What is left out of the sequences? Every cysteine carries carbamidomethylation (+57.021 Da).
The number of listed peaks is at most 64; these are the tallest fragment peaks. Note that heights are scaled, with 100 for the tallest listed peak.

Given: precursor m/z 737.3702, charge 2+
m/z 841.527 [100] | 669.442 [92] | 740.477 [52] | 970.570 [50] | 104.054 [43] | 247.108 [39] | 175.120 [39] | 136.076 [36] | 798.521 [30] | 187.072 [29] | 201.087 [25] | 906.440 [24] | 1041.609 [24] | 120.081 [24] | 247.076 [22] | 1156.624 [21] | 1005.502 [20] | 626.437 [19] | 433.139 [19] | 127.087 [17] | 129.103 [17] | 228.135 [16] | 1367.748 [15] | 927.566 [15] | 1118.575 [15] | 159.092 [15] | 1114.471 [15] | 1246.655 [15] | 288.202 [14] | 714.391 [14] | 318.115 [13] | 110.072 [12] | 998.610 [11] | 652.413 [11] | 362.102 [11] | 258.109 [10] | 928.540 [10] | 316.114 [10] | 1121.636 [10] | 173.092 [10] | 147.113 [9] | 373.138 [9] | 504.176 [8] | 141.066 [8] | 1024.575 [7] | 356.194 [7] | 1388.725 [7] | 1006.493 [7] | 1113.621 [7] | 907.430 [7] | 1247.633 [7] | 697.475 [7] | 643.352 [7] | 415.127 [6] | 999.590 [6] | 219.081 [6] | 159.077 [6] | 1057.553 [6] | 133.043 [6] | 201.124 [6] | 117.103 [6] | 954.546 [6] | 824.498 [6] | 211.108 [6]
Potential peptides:
1. ADMDAETAPK(+43.01)LLR (very likely)
Formula: C61H104N18O22S | Calculated mass: 1472.7293 Da | Precursor mass error: -2.4 ppm | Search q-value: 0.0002 | Neutral mass: 1472.726 Da | Order taken from the database: A1-D2, P9-L11
Labelled peaks: immonium M 104.054, a2 159.077, TA internal 173.092, y1 175.120, b2 187.072, AE internal 201.087, DM-CO internal 219.081, DM internal 247.076, y2 288.202, DAE internal 316.114, b3 318.115, DMD internal 362.102, b4-H2O 415.127, b4 433.139, b5 504.176, y5-NH3 652.413, y5 669.442, y6 740.477, y7-NH3 824.498, y7 841.527, y8 970.570, y9-NH3 1024.575, y9 1041.609, y10 1156.624

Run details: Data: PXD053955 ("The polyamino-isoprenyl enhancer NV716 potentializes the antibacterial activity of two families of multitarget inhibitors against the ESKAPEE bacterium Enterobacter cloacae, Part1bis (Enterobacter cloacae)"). Organism of origin: Enterobacter cloacae. Experimental condition: strain: ATCC 23355; material: cell lysate; extract: streptavidin enrichment of click-labelled proteins. Digestion was done with trypsin. Tandem mass spectra were obtained on Q Exactive Plus. The peak lists were processed by MaxQuant, which moves fragments of known charge to their 1+ m/z.